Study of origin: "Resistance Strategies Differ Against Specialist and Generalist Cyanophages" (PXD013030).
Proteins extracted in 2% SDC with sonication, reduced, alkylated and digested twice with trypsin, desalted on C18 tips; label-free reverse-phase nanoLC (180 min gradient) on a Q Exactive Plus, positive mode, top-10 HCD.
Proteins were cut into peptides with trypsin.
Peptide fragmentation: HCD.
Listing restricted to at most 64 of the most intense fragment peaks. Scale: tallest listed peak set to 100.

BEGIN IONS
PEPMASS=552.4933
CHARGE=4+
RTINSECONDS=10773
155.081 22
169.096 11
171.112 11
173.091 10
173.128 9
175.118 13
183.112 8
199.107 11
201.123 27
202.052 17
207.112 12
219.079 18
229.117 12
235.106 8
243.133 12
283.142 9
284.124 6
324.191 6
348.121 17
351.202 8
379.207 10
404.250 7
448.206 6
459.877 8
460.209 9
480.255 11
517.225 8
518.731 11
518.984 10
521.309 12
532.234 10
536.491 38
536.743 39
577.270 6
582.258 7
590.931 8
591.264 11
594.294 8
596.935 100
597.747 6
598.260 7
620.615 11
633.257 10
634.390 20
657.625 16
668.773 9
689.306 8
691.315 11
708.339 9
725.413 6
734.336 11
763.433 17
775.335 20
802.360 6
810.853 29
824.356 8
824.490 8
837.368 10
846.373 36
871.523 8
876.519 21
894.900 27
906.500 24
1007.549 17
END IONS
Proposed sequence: AM[Oxidation]EAPAAGDAAALAAYNNTFGR plus a potassium ion in place of a proton (+37.956 Da), site not determined
Confidence in the match: 0.90
Measured neutral mass: 2205.944 Da
What each peak is: 155.081 [b2-CH4SO] | 175.118 [y1] | 219.079 [b2] | 284.124 [b3-CH4SO] | 348.121 [b3] | 379.207 [y3] | 480.255 [y4] | 536.491 [prec-CH4SO 4+] | 536.743 [prec-CH4SO 4+ M+1] | 577.270 [y5-NH3] | 594.294 [y5] | 691.315 [y6-NH3] | 708.339 [y6] | 775.335 [y15 2+] | 810.853 [y16 2+] | 837.368 [y17-H2O 2+] | 846.373 [y17 2+] | 894.900 [y18 2+]